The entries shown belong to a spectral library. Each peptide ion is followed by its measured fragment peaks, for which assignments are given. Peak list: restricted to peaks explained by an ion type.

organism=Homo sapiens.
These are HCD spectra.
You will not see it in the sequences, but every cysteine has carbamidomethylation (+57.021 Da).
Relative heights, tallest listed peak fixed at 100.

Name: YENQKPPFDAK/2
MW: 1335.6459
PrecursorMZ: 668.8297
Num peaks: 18
120.081 23 immonium F
129.102 100 y1-H2O
130.086 29 y1-NH3
136.076 98 immonium Y
147.113 63 y1
200.139 13 y2-H2O
201.124 13 y2-NH3
218.150 39 y2
265.118 66 a2
293.113 41 b2
333.179 14 y3
360.159 15 internal-PFD
371.207 8 internal-NQK
407.159 21 b3
431.192 6 internal-PFDA
457.207 41 internal-PPFD
535.221 8 b4
659.838 12 prec-H2O++
Confidence in the match: 0.99

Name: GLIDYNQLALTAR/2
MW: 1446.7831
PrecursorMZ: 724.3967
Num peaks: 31
101.071 13 immonium Q
136.076 21 immonium Y
143.118 50 a2
171.113 37 b2
175.119 32 y1
187.144 19 internal-LT-CO
197.129 22 internal-LT-H2O
199.180 7 internal-LI-CO
201.123 7 internal-ID-CO
215.139 6 internal-LT
227.175 5 internal-LI
229.118 15 internal-ID
242.150 5 internal-QL
243.109 15 internal-NQ
246.157 13 y2
278.114 5 internal-YN
284.197 14 b3
347.203 27 y3
399.225 16 b4
460.288 31 y4
531.325 57 y5
644.409 44 y6
755.438 6 y7-NH3
772.467 35 y7
787.368 6 b7-NH3
804.385 17 b7
869.480 7 y8-NH3
886.509 67 y8
1049.572 55 y9
1164.601 100 y10
1277.681 15 y11
Confidence in the match: 0.99

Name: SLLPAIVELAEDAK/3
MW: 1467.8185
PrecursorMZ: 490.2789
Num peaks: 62
102.055 21 immonium E
129.102 17 y1-H2O
130.086 8 y1-NH3
141.102 21 internal-PA-CO
147.112 20 y1
157.133 7 internal-AI-CO
169.097 67 internal-PA
173.091 2 internal-AE-CO
173.128 100 a2
183.149 6 internal-LP-CO
185.128 8 internal-AI
185.164 5 internal-IV-CO
200.139 5 y2-H2O
201.087 11 internal-AE
201.123 79 b2
211.143 8 internal-LP
213.159 4 internal-IV
215.138 6 internal-EL-CO
218.149 57 y2
225.122 3 internal-EL-H2O
229.117 18 internal-VE
243.133 6 internal-EL
245.076 5 internal-ED
267.130 4 y5++
282.180 66 internal-LPA
296.159 4 internal-ELA-H2O
296.195 4 b3-H2O
298.101 4 internal-AED-H2O
314.171 3 internal-ELA
314.205 19 b3
315.165 3 y3-H2O
316.113 18 internal-AED
323.673 3 y6++
333.175 30 y3
342.201 5 internal-IVE
381.248 15 internal-PAIV
387.149 6 internal-AEDA
393.247 4 b4-H2O
395.264 9 internal-LLPA
411.259 4 b4
429.194 7 internal-LAED
444.206 11 y4-H2O
454.301 9 a5
462.218 26 y4
464.286 20 b5-H2O
482.296 46 b5
510.290 15 internal-PAIVE
515.243 3 y5-H2O
533.254 86 y5
567.387 8 a6
577.372 9 b6-H2O
595.380 32 b6
623.373 8 internal-PAIVEL
628.325 3 y6-H2O
634.852 3 y12++
646.338 70 y6
694.448 8 b7
757.369 21 y7-H2O
775.380 66 y7
874.448 36 y8
987.532 14 y9
1058.572 10 y10
Confidence in the match: 0.99

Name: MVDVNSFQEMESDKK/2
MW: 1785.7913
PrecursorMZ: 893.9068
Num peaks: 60
120.081 3 immonium F
129.103 18 y1-H2O
130.087 4 y1-NH3
147.113 8 y1
187.108 16 internal-VD-CO
202.083 3 internal-NS
203.122 74 a2
214.119 2 internal-VN
215.103 10 internal-VD
231.117 31 b2
240.098 2 internal-QE-H2O
244.130 3 internal-DK
257.198 3 y2-H2O
258.110 4 internal-QE
275.208 26 y2
301.151 2 internal-VNS
314.171 4 internal-VDV
329.147 10 internal-DVN
346.144 100 b3
363.168 1 internal-SFQ
390.236 5 y3
416.179 3 internal-DVNS
417.219 21 a4
445.212 10 b4
477.269 18 y4
559.257 3 b5
588.302 3 y5-H2O
606.315 12 y5
614.784 3 y10++
628.276 3 b6-H2O
629.262 2 b6-NH3
646.286 4 b6
663.296 3 y11-NH3++
671.803 9 y11++
712.827 4 y12-NH3++
721.341 11 y12++
737.354 17 y6
769.838 2 y13-H2O++
770.343 5 y13-NH3++
778.852 18 y13++
828.385 7 y14++
848.376 5 y7-H2O
866.395 18 y7
884.903 3 prec-H2O++
976.448 3 y8-H2O
977.430 13 y8-NH3
994.454 17 y8
1033.431 2 b9-NH3
1050.459 2 b9
1123.514 1 y9-H2O
1141.522 22 y9
1210.545 3 y10-H2O
1211.539 3 y10-NH3
1228.555 33 y10
1324.589 4 y11-H2O
1325.575 11 y11-NH3
1342.599 48 y11
1441.670 9 y12
1538.684 1 y13-H2O
1556.692 19 y13
Confidence in the match: 0.99

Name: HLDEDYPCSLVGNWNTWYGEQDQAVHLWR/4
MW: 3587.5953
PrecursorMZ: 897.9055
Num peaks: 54
251.150 9 b2
258.090 4 internal-PC
301.129 4 internal-NW
327.111 4 internal-PCS-H2O
345.123 6 internal-PCS
361.199 14 y2
402.177 3 internal-WNT
435.684 8 b7++
436.187 9 b7++ 13C
474.283 13 y3
495.221 3 b4
550.209 3 b9-H2O++
557.274 3 internal-PCSLV
559.220 3 b9++
592.239 3 b5-H2O
606.754 12 b10-H2O++
610.247 25 b5
611.340 35 y4
669.830 9 y11++
670.333 10 y11++ 13C
710.417 12 y5
745.315 10 a6
751.362 12 y12++
755.303 8 b6-H2O
773.309 100 b6
781.444 9 y6
844.395 11 y13++
844.899 14 y13++ 13C
886.416 3 y14-NH3++
892.471 3 y7-NH3
894.922 8 y14++
909.506 17 y7
943.437 4 y15-NH3++
943.933 7 y15-NH3++ 13C
951.944 13 y15++
1030.405 8 b8
1044.988 7 y16++
1045.493 10 y16++ 13C
1099.412 28 b9-H2O
1117.422 24 b9
1122.012 13 y18-NH3++
1130.520 32 y18++
1152.590 11 y9
1171.549 10 y19-NH3++
1180.055 15 y19++
1212.507 7 b10-H2O
1230.507 18 b10
1281.615 7 y10
1329.572 9 b11
1338.660 33 y11
1500.639 3 b13
1501.706 28 y12
1687.787 11 y13
1788.826 7 y14
Confidence in the match: 0.99

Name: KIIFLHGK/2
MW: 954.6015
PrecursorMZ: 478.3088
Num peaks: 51
110.072 13 immonium H
120.082 1 immonium F
129.103 96 y1-H2O
130.087 2 y1-NH3
147.114 4 y1
186.125 4 y2-H2O
187.109 2 y2-NH3
195.089 5 internal-HG
199.182 2 internal-II-CO
204.135 19 y2
214.192 4 a2
223.157 2 internal-LH-CO
224.177 6 b2-H2O
225.161 9 b2-NH3
227.177 3 internal-II
233.166 2 internal-IF-CO
242.187 9 b2
251.152 6 internal-LH
261.161 3 internal-IF
308.174 1 internal-LHG
323.184 6 y3-H2O
327.278 4 a3
337.262 4 b3-H2O
338.243 2 b3-NH3
341.195 38 y3
355.272 4 b3
357.720 1 y6++
368.234 1 b6-NH3++
374.246 6 internal-IIF
376.745 1 b6++
396.744 1 b7-NH3++
398.221 7 internal-FLH
405.258 1 b7++
414.262 2 y7++
436.272 1 y4-H2O
454.280 15 y4
469.305 4 prec-H2O++
469.798 17 prec-NH3++
474.344 1 a4
487.329 2 internal-IIFL
502.341 2 b4
511.306 12 internal-IFLH
587.433 2 a5
601.348 33 y5
615.426 4 b5
714.433 100 y6
724.495 3 a6
735.465 1 b6-NH3
752.484 6 b6
809.508 5 b7
827.518 47 y7
Confidence in the match: 0.99